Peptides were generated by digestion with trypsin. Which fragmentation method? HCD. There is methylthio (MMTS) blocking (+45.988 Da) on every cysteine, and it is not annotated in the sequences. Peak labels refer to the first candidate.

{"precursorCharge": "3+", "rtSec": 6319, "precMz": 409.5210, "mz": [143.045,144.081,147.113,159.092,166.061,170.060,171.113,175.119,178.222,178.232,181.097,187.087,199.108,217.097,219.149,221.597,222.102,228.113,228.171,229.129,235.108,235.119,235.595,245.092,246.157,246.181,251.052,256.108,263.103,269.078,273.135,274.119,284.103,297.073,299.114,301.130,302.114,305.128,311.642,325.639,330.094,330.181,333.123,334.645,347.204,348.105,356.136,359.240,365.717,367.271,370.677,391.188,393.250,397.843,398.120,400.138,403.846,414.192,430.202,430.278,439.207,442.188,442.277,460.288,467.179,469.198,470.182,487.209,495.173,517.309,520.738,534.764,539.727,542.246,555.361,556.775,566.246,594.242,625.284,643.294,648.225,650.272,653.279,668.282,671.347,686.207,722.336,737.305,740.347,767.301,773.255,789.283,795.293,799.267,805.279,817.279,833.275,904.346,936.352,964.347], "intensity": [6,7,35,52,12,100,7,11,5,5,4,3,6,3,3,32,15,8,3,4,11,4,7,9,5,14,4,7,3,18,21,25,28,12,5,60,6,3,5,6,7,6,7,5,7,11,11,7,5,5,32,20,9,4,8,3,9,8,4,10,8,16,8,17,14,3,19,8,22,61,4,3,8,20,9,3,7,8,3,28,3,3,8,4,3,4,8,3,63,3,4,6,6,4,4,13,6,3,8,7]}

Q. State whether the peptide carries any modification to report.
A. No, nothing to report.

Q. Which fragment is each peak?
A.
147.113: y(1)+
159.092: immonium W
228.171: y(2)-H2O+
246.181: y(2)+
330.094: internal PTC-H2O
348.105: internal PTC
370.677: y(6)++
393.250: y(3)+
398.120: internal TCF
403.846: parent-NH3+++
430.202: y(7)-H2O++
439.207: y(7)++
469.198: b(3)-H2O+
487.209: b(3)+
495.173: internal PTCF
520.738: y(8)++
542.246: y(4)+
566.246: b(4)-H2O+
594.242: internal PTCFV
625.284: y(5)-H2O+
643.294: y(5)+
722.336: y(6)-H2O+
740.347: y(6)+

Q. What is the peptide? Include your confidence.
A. WYHPTCFVK [high]

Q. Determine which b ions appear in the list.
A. b3.